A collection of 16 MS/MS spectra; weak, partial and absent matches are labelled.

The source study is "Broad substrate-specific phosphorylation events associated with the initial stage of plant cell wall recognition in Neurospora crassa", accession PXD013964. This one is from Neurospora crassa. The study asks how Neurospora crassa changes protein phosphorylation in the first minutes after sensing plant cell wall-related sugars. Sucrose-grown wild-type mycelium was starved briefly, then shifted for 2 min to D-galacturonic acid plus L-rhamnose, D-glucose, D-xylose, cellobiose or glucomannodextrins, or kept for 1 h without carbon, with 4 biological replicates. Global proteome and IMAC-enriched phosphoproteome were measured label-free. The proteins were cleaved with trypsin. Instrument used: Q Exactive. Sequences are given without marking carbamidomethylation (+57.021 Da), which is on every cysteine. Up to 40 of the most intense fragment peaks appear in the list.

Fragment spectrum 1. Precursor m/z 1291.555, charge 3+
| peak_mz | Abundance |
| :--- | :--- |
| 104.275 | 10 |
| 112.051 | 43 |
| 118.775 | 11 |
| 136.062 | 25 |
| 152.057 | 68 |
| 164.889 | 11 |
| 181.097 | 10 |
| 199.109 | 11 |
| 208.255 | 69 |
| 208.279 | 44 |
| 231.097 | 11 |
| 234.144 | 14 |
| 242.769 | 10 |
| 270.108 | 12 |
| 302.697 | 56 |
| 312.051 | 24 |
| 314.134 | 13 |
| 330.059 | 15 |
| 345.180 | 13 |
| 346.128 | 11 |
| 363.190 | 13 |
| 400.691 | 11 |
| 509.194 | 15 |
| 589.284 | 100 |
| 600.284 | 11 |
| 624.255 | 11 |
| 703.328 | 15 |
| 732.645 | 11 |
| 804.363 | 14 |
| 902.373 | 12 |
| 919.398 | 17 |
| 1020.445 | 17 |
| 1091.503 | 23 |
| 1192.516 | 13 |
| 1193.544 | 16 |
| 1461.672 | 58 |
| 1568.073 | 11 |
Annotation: 234.144 (y2), 363.190 (y3), 589.284 (y5), 703.328 (y6), 804.363 (y7), 919.398 (y8), 1020.445 (y9), 1091.503 (y10), 1192.516 (y11), 1461.672 (y14), 345.180 (y3-H2O), 902.373 (y8-NH3), 624.255 (b7-H3PO4), 270.108 (DGP internal)
Top candidate: TDGPSS(+79.97)PRPGTATGAEASEETETTPTATATDTNPEESK selected as M+1 [25%] / TDGPSSPRPGTATGAEASEETETT(+79.97)PTATATDTNPEESK selected as M+1 [20%] / TDGPSSPRPGTATGAEAS(+79.97)EETETTPTATATDTNPEESK selected as M+1 [10%] / TDGPS(+79.97)SPRPGTATGAEASEETETTPTATATDTNPEESK selected as M+1 [10%]
Positional isomers that this scan does not fully resolve.

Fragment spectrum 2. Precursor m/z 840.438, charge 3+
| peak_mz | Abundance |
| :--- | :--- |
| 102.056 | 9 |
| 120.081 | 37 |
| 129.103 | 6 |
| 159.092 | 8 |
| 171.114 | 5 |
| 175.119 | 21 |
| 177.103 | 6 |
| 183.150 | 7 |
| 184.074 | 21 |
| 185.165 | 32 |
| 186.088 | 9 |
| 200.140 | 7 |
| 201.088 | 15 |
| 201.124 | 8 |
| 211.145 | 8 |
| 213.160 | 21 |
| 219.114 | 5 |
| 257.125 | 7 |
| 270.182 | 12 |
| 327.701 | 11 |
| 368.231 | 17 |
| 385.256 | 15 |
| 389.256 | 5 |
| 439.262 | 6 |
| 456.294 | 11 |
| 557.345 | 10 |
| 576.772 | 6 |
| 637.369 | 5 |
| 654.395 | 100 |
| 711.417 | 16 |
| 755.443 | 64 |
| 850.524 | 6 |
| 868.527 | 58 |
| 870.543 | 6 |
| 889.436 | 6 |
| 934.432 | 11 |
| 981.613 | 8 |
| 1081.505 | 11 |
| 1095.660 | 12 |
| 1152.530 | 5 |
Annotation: 175.119 (y1), 385.256 (y3), 456.294 (y4), 557.345 (y5), 654.395 (y6), 327.701 (y6++), 755.443 (y7), 868.527 (y8), 981.613 (y9), 1095.660 (y10), 213.160 (b2), 270.182 (b3), 934.432 (b8), 1081.505 (b9), 1152.530 (b10), 368.231 (y3-NH3), 637.369 (y6-NH3), 850.524 (y8-H2O), 185.165 (a2), 171.114 (LG internal), 183.150 (PI-CO internal), 186.088 (AN internal), 201.088 (AE internal), 211.145 (PI internal), 219.114 (FA internal), 257.125 (AAN internal), 102.056 (E immonium), 120.081 (F immonium), 159.092 (W immonium)
Top candidate: VLGFSDEWFAEAANLLTPTAPIR selected as M+1 [99%]
Bond coverage: 14 of 22 | Protein: Allantoicase (alc-1, P18407) | Order taken from the database: V1-L2, F4-W8, E11-A13, P21-I22

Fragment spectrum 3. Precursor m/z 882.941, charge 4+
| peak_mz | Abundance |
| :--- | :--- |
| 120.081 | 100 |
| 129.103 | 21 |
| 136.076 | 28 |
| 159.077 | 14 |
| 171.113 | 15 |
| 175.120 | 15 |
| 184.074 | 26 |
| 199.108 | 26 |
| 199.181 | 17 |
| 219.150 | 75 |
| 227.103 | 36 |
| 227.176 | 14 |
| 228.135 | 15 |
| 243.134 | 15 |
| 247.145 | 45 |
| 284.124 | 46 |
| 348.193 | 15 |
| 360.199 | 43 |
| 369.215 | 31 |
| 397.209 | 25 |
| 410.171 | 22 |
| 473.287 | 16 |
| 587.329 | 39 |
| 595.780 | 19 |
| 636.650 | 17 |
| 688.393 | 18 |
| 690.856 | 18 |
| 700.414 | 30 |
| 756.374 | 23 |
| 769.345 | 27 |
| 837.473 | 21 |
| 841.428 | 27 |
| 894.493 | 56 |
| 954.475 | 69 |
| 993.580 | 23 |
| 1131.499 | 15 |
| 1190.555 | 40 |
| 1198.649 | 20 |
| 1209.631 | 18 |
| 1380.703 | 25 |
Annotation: 175.120 (y1), 360.199 (y4), 473.287 (y5), 587.329 (y6), 700.414 (y7), 837.473 (y8), 894.493 (y9), 1209.631 (y12), 1380.703 (y14), 690.856 (y14++), 756.374 (y15++), 841.428 (y17++), 954.475 (y19++), 636.650 (y19+++), 159.077 (b2), 171.113 (AV internal), 199.108 (PE-CO internal), 227.103 (PE internal), 228.135 (LN internal), 243.134 (EL internal), 284.124 (PEG internal), 397.209 (GLPE internal), 120.081 (F immonium)
Top candidate: SATGFSELEASSLAVGLPEGLMGNSEVGHLNIGAGR selected as M+1 [90%]
Bond coverage: 13 of 35 | Protein: 2,3-bisphosphoglycerate-independent phosphoglycerate mutase (emp-6, Q7S5B2) | Order taken from the database: S1-A2, T3-L17, P18-E19, G20-L21, G23-N24, S25-V27, G33-G35

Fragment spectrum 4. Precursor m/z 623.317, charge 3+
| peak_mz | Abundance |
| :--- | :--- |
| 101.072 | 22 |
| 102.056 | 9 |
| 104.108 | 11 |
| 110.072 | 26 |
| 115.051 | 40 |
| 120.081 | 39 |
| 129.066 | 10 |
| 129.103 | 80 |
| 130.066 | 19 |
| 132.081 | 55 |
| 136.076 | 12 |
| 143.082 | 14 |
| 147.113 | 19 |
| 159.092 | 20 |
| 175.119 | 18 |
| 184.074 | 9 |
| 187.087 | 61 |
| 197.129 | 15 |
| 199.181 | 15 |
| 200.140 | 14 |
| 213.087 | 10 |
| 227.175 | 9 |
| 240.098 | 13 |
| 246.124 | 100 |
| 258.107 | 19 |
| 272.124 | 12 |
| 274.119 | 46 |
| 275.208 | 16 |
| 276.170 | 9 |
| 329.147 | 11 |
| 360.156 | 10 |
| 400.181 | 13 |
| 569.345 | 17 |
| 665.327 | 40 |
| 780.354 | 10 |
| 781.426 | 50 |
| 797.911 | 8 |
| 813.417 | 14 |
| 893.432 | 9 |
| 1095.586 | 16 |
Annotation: 147.113 (y1), 275.208 (y2), 569.345 (y4), 781.426 (y6), 1095.586 (y9), 274.119 (b2), 129.103 (y1-H2O), 246.124 (a2), 272.124 (AAE internal), 329.147 (AEQ internal), 360.156 (PDF internal), 400.181 (AAEQ internal), 101.072 (Q immonium), 102.056 (E immonium), 120.081 (F immonium), 159.092 (W immonium)
Top candidate: SWAAEQVAKDPDFFKK selected as M+1 [70%] / SWAAEQ(+0.98)VAKDPDFFKK [20%]
A deamidated peptide is hard to tell from a heavier isotope of the unmodified one.
Protein: Carbonic anhydrase (NCU08133, Q7S4J8)

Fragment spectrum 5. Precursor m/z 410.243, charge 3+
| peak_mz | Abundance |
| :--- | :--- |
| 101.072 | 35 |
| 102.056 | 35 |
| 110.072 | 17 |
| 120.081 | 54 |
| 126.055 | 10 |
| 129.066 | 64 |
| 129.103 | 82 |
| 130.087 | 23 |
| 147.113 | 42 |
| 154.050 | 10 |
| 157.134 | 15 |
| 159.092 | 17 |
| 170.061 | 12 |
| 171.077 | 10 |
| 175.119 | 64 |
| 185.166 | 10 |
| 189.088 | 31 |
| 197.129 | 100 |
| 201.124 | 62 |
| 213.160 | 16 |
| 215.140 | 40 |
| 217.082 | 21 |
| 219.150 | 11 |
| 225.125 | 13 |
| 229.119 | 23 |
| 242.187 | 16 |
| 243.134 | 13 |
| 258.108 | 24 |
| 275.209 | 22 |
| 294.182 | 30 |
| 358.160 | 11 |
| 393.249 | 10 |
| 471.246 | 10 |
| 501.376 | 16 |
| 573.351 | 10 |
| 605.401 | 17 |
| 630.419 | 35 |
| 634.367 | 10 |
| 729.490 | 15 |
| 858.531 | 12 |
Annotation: no ion series assigned
Top candidate: no confident match

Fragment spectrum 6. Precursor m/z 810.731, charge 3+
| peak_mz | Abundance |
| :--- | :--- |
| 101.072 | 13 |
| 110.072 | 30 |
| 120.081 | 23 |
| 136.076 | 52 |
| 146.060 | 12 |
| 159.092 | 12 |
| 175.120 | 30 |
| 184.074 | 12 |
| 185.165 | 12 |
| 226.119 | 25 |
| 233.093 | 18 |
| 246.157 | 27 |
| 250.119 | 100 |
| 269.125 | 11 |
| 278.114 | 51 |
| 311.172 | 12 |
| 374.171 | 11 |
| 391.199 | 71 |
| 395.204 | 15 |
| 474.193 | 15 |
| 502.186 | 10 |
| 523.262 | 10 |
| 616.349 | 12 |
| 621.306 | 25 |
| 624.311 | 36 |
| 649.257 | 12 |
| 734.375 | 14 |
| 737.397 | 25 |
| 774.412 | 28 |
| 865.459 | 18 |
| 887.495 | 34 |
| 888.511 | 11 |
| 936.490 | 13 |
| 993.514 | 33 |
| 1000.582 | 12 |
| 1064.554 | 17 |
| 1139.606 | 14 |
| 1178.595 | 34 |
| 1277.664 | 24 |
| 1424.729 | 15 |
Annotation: 175.120 (y1), 395.204 (y3), 523.262 (y4), 624.311 (y5), 737.397 (y6), 865.459 (y7), 936.490 (y8), 993.514 (y9), 1064.554 (y10), 1178.595 (y11), 1277.664 (y12), 1424.729 (y13), 278.114 (b2), 391.199 (b3), 374.171 (b3-NH3), 250.119 (a2), 502.186 (FGCH internal), 101.072 (Q immonium), 110.072 (H immonium), 120.081 (F immonium), 136.076 (Y immonium)
Top candidate: NYLLFGCHFVNAGAQLTQGYR selected as M+1 [99%]
Bond coverage: 14 of 20 | Protein: Mitochondrial pyruvate carrier (NCU08794, Q7RWX0) | Order taken from the database: N1-Y2, L4-H8, G19-Y20

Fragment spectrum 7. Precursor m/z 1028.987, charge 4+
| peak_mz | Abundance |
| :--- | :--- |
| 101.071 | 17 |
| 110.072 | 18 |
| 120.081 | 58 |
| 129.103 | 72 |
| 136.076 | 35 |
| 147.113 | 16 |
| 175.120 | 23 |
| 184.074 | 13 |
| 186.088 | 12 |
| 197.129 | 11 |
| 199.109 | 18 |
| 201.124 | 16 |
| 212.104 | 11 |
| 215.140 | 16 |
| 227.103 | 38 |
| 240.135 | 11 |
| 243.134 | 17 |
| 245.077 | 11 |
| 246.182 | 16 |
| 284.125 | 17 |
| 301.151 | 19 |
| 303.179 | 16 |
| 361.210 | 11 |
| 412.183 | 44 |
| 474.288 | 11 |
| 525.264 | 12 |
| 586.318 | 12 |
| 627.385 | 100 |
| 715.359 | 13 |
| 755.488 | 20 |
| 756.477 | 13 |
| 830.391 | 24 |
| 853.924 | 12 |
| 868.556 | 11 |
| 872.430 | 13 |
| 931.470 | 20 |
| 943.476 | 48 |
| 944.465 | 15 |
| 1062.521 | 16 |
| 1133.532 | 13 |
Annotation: 175.120 (y1), 627.385 (y5), 755.488 (y6), 868.556 (y7), 853.924 (y14++), 586.318 (b6), 715.359 (b7), 830.391 (b8), 943.476 (b9), 284.125 (PEG internal), 301.151 (DKG internal), 412.183 (PEGQ internal), 525.264 (PEGQI internal), 101.071 (Q immonium), 120.081 (F immonium), 136.076 (Y immonium)
Top candidate: ATDKGLEDIPEGQIESNYDETVDSFDEMNLKPELLR selected as M+2 [50%] / ATDKGLEDIPEGQIESN(+0.98)YDETVDSFDEMNLKPELLR selected as M+1 [25%] / ATDKGLEDIPEGQ(+0.98)IESNYDETVDSFDEMNLKPELLR selected as M+1 [5%]
A deamidated peptide is hard to tell from a heavier isotope of the unmodified one.
Protein: ATP-dependent RNA helicase eIF4A (tif-1, Q7RV88)

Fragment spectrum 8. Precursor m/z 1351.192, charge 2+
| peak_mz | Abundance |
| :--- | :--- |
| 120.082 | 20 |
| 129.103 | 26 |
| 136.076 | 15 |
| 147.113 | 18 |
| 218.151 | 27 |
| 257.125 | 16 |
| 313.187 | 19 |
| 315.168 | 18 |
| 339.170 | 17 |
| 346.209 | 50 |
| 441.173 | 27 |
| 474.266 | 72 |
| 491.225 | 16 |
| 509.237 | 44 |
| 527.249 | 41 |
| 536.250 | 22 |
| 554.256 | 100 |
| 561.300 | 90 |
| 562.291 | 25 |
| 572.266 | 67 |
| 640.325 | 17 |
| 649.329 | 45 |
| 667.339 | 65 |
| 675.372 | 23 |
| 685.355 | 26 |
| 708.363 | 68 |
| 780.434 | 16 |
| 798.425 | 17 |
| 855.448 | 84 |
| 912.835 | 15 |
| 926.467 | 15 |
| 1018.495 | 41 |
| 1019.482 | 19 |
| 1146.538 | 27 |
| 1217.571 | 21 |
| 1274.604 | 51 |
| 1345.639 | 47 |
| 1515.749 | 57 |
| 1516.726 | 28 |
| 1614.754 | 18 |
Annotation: 147.113 (y1), 218.151 (y2), 346.209 (y4), 474.266 (y6), 561.300 (y7), 708.363 (y8), 855.448 (y9), 1018.495 (y10), 1146.538 (y12), 1217.571 (y13), 1274.604 (y14), 1345.639 (y15), 1515.749 (y17), 129.103 (y1-H2O), 572.266 (b7-H2O), 685.355 (b8-H2O), 798.425 (b9-H2O), 257.125 (AGAG internal), 313.187 (LGAA internal), 120.082 (F immonium), 136.076 (Y immonium)
Top candidate: GGSSSTILLGAAAVGLAGAGAYFFSGAGAAK selected as M+1 [90%]
Bond coverage: 13 of 30 | Protein: NADH-cytochrome b5 reductase 2 (mcr-1, Q7SFY2) | Order taken from the database: G1-V14, G15-L16, G20-A21, G26-A27, G28-A29

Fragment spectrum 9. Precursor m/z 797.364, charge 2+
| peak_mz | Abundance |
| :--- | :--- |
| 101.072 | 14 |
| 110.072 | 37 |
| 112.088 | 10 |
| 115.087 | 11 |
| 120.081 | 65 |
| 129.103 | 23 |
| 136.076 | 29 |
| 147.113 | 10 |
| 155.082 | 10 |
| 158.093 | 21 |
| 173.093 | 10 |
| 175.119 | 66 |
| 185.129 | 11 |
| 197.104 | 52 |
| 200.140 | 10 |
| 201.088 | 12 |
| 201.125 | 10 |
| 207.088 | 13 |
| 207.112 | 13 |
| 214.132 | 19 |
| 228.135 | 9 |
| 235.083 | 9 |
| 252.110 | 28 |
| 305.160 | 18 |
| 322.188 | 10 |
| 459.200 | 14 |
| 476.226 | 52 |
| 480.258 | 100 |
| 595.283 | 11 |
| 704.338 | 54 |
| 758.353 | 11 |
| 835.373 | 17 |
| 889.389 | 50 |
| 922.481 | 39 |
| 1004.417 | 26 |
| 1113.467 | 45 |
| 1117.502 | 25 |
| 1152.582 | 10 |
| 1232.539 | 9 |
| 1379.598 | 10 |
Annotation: 175.119 (y1), 322.188 (y2), 480.258 (y4), 595.283 (y5), 758.353 (y6), 889.389 (y7), 1004.417 (y8), 1117.502 (y9), 1232.539 (y10), 1379.598 (y11), 214.132 (b2), 476.226 (b4), 704.338 (b6), 835.373 (b7), 1113.467 (b9), 158.093 (y1-NH3), 305.160 (y2-NH3), 197.104 (b2-NH3), 459.200 (b4-NH3), 112.088 (R-NH3 immonium), 120.081 (F immonium), 136.076 (Y immonium)
Top candidate: GRFDIDMYDASFR selected as M+1 [99%]
Bond coverage: 10 of 12 | Protein: FACT complex subunit ctc-1 (ctc-1, Q7RWW0) | Order taken from the database: G1-R2, A10-S11

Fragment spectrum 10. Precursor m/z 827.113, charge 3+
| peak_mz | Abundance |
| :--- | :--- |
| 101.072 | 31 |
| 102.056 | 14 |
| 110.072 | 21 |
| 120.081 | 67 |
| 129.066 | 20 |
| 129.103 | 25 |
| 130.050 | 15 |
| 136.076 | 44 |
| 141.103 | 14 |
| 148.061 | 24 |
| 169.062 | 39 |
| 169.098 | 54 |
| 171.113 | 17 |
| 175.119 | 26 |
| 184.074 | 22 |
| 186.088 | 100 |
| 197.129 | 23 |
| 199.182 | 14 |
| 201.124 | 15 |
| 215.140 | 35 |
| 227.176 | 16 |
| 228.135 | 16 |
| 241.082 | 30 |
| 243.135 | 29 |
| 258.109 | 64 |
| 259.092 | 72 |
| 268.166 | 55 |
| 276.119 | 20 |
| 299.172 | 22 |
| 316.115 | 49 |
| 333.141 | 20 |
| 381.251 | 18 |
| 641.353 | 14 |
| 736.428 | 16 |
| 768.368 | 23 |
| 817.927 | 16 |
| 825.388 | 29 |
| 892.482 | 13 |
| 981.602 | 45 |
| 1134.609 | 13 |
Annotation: 148.061 (y1), 276.119 (y2), 333.141 (y3), 243.135 (b2), 892.482 (b8), 1134.609 (b10), 641.353 (b11++), 130.050 (y1-H2O), 258.109 (y2-H2O), 259.092 (y2-NH3), 316.115 (y3-NH3), 817.927 (b15-H2O++), 102.056 (a1), 215.140 (a2), 141.103 (PA-CO internal), 169.098 (PA internal), 171.113 (LG internal), 186.088 (QG internal), 199.182 (LL-CO internal), 227.176 (LL internal), 228.135 (VQ internal), 268.166 (PAV internal), 299.172 (LGQ internal), 381.251 (PAVL internal), 101.072 (Q immonium), 110.072 (H immonium), 120.081 (F immonium)
Top candidate: ELLGHKVDLEFVQGSPAVLLGQE selected as M+1 [85%]
Bond coverage: 7 of 22 | Protein: Phenylalanine--tRNA ligase alpha subunit (NCU05095, Q1K5N8) | Order taken from the database: E1-L2, L3-D8, L9-E10, V12-L20

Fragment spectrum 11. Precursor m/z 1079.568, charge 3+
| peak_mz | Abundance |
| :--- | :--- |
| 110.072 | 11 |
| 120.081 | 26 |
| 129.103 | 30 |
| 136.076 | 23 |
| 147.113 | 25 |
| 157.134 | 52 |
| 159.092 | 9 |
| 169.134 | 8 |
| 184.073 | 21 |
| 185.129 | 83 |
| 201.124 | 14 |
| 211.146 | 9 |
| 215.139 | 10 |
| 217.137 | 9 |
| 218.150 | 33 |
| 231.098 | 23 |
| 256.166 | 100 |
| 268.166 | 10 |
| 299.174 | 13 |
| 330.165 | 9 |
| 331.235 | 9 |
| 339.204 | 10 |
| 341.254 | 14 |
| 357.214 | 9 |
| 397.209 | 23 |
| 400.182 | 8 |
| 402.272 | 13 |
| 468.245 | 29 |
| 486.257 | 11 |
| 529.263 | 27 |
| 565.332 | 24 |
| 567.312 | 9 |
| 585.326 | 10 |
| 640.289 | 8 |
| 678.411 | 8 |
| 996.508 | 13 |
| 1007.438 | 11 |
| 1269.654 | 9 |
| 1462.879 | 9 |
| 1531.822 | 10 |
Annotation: 147.113 (y1), 218.150 (y2), 331.235 (y3), 402.272 (y4), 565.332 (y5), 1269.654 (y23++), 185.129 (b2), 256.166 (b3), 129.103 (y1-H2O), 201.124 (y2-NH3), 996.508 (y18-H2O++), 157.134 (a2), 215.139 (IT internal), 231.098 (TE internal), 299.174 (AIN internal), 330.165 (TEV internal), 357.214 (AAIT internal), 400.182 (AEQA internal), 529.263 (PTDSK internal), 136.076 (Y immonium), 159.092 (W immonium)
Top candidate: LAAITEVPTDSKEWYGVAEQAINAIYAIAK selected as M+1 [85%]
Bond coverage: 8 of 29 | Protein: Condensin complex subunit 1 (NCU09297, Q7S1I4) | Order taken from the database: L1-A2, I4-V7, P8-I25

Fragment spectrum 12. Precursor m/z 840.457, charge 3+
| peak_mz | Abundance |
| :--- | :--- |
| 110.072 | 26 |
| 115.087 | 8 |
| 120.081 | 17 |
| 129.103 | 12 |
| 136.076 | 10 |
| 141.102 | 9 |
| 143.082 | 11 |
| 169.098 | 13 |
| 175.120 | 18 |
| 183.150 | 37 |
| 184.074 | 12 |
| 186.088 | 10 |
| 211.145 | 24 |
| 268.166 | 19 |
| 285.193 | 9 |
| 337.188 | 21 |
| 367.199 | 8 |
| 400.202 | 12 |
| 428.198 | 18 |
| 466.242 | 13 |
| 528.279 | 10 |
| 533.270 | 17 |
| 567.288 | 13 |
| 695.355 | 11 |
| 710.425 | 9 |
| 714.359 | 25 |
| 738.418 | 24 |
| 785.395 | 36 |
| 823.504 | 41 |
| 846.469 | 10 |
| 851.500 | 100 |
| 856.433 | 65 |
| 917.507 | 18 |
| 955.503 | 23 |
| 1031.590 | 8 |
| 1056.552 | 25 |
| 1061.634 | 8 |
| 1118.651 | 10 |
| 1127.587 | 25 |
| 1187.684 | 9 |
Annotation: 175.120 (y1), 466.242 (y4), 567.288 (y5), 714.359 (y6), 785.395 (y7), 856.433 (y8), 955.503 (y9), 1056.552 (y10), 1127.587 (y11), 528.279 (b4), 738.418 (b6), 851.500 (b7), 1061.634 (b9), 1118.651 (b10), 710.425 (a6), 823.504 (a7), 115.087 (AA-CO internal), 143.082 (AA internal), 183.150 (PL-CO internal), 211.145 (PL internal), 268.166 (PIG internal), 428.198 (PIGC internal), 120.081 (F immonium), 136.076 (Y immonium)
Top candidate: LREEPLIPIGCIATVAAFTGAYR selected as M+1 [99%]
Bond coverage: 14 of 22 | Protein: Respiratory supercomplex factor 1, mitochondrial (rcf1, Q7S455) | Order taken from the database: L1-E4, P5-L6, P8-I9, C11-I12, G20-Y22

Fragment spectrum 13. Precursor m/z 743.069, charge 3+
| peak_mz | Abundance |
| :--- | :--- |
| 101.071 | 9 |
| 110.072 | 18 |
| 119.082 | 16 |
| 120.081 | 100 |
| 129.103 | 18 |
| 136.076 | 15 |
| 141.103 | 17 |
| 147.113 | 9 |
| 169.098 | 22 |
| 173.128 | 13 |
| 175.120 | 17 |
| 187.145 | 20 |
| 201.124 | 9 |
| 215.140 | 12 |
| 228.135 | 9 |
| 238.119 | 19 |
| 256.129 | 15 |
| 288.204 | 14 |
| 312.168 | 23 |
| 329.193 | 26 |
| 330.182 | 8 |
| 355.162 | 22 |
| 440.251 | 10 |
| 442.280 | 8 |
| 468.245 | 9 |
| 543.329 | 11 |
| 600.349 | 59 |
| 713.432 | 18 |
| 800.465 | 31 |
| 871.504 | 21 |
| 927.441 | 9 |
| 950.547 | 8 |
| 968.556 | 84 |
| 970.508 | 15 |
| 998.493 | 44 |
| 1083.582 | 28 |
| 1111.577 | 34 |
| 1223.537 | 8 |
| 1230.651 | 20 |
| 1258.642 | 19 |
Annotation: 175.120 (y1), 329.193 (y3), 442.280 (y4), 543.329 (y5), 600.349 (y6), 713.432 (y7), 800.465 (y8), 871.504 (y9), 968.556 (y10), 998.493 (b9), 1111.577 (b10), 1258.642 (b11), 312.168 (y3-NH3), 950.547 (y10-H2O), 1083.582 (a10), 1230.651 (a11), 141.103 (PA-CO internal), 169.098 (PA internal), 173.128 (SI-CO internal), 187.145 (TL-CO internal), 201.124 (SI internal), 215.140 (TL internal), 238.119 (PAS-H2O internal), 256.129 (PAS internal), 120.081 (F immonium)
Top candidate: LLERDENGALFPASIGTLPGR selected as M+1 [99%]
Bond coverage: 11 of 20 | Protein: RCC1-like domain-containing protein (NCU05513, Q7S6S6) | Order taken from the database: L1-A9, P19-G20

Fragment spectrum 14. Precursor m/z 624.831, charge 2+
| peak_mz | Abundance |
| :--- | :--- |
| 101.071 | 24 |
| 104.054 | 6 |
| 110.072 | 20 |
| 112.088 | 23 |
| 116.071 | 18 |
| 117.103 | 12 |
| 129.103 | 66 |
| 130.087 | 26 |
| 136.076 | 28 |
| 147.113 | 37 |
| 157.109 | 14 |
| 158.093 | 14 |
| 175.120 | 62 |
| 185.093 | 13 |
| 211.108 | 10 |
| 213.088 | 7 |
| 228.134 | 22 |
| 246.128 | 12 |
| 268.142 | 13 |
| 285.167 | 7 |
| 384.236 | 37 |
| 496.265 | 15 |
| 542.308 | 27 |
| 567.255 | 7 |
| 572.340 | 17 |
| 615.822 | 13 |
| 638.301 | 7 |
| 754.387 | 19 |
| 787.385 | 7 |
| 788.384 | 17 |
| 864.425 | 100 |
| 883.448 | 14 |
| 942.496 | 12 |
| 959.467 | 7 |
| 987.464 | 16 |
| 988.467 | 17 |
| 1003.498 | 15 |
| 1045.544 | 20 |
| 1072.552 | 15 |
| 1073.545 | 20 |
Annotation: 175.120 (y1), 567.255 (y5), 864.425 (y8), 228.134 (b2), 384.236 (b3), 942.496 (b9), 1073.545 (b10), 157.109 (y1-H2O), 158.093 (y1-NH3), 1003.498 (y9-NH3), 211.108 (b2-NH3), 1045.544 (a10), 615.822 (precursor-NH3++), 101.071 (Q immonium), 104.054 (M immonium), 112.088 (R-NH3 immonium)
Top candidate: VQRPSLSSSMR selected as M+1 [99%]
Bond coverage: 5 of 10 | Protein: phosphoserine phosphatase (NCU02004, Q7SFM8) | Order taken from the database: V1-Q2, P4-L6

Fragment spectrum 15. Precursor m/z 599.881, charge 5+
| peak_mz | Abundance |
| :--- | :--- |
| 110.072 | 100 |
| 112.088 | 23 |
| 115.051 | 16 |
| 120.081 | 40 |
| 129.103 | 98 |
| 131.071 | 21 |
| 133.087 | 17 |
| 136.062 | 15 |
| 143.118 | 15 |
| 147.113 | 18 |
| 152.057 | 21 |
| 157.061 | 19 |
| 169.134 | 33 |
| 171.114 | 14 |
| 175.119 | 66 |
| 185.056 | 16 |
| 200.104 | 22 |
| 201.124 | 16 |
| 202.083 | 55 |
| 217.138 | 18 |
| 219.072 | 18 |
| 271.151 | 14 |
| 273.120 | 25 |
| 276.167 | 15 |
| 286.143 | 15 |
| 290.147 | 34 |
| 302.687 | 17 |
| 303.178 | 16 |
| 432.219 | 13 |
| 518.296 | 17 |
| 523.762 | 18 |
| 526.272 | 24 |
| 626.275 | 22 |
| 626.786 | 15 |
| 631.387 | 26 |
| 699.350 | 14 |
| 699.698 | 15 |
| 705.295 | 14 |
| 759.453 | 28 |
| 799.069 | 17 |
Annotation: 147.113 (y1), 526.272 (y5), 202.083 (b2), 273.120 (b3), 129.103 (y1-H2O), 201.124 (y2-NH3), 185.056 (b2-NH3), 110.072 (H immonium), 112.088 (R-NH3 immonium)
Top candidate: SNAQT(+79.97)PSDLRGESPSRHPTEAAVNGHAK selected as M+1 [25%] / SNAQTPSDLRGES(+79.97)PSRHPTEAAVNGHAK selected as M+1 [20%] / SNAQTPS(+79.97)DLRGESPSRHPTEAAVNGHAK selected as M+1 [5%] / SNAQTPSDLRGESPS(+79.97)RHPTEAAVNGHAK selected as M+1 [5%]
Positional isomers that this scan does not fully resolve.

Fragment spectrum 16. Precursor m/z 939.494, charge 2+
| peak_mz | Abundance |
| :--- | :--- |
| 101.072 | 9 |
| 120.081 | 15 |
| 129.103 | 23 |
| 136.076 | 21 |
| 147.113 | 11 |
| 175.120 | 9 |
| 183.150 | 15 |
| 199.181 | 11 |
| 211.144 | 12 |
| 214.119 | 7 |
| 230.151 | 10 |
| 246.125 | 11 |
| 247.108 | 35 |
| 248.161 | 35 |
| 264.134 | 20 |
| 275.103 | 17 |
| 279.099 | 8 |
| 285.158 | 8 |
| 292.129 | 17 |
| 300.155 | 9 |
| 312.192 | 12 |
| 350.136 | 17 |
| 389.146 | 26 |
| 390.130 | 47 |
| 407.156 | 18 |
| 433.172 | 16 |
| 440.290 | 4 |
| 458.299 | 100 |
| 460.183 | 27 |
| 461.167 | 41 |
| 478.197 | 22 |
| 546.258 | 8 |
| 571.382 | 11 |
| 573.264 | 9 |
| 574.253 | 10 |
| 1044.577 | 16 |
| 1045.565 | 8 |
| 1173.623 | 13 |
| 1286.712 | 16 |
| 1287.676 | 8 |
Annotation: 147.113 (y1), 248.161 (y2), 458.299 (y4), 571.382 (y5), 1044.577 (y10), 1173.623 (y11), 1286.712 (y12), 292.129 (b2), 407.156 (b3), 478.197 (b4), 129.103 (y1-H2O), 230.151 (y2-H2O), 440.290 (y4-H2O), 275.103 (b2-NH3), 389.146 (b3-H2O), 390.130 (b3-NH3), 460.183 (b4-H2O), 461.167 (b4-NH3), 573.264 (b5-H2O), 574.253 (b5-NH3), 101.072 (a1), 264.134 (a2), 183.150 (LP-CO internal), 211.144 (LP internal), 279.099 (YD internal), 300.155 (DAI internal), 312.192 (PIT internal), 350.136 (YDA internal), 136.076 (Y immonium)
Top candidate: QYDAILEGNSTNLPITK selected as M+1 [99%]
Bond coverage: 10 of 16 | Protein: ER membrane protein complex subunit 2 (NCU04651, Q1K6G4) | Order taken from the database: Q1-Y2, G8-N12, P14-I15